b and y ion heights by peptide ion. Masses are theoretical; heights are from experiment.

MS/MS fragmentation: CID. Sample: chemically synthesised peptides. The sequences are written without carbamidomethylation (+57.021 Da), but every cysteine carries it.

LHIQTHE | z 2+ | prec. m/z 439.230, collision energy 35
148.06 21 y1
251.15 946 b2
257.62 11 y4++
285.12 53 y2
297.17 21 b5++
314.16 85 y5++
364.23 287 b3
365.70 404 b6++
382.69 723 y6++
386.17 138 y3
492.29 42 b4
514.23 191 y4
593.34 42 b5
627.31 999 y5
730.40 42 b6
764.37 21 y6

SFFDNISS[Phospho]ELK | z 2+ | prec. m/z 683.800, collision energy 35
235.11 200 b2
260.20 100 y2
322.14 20 y5++
378.68 20 y6++
382.18 140 b3
389.24 40 y3
435.70 30 y7++
493.22 60 y8++
497.20 130 b4
556.24 220 y4
566.75 999 y9++
611.25 190 b5
640.28 300 y10++
643.27 729 y5
724.33 200 b6
756.35 120 y6
811.36 70 b7
870.40 190 y7
978.36 20 b8
985.42 350 y8
1107.40 20 b9
1132.49 490 y9
1220.49 80 b10

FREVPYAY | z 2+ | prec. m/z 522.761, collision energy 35
182.08 270 y1
253.12 150 y2
304.18 20 b2
396.71 10 b6++
416.18 20 y3
432.22 529 b7++
433.22 250 b3
449.23 30 y7++
513.23 430 y4
532.29 450 b4
629.34 30 b5
792.40 350 b6
863.44 999 b7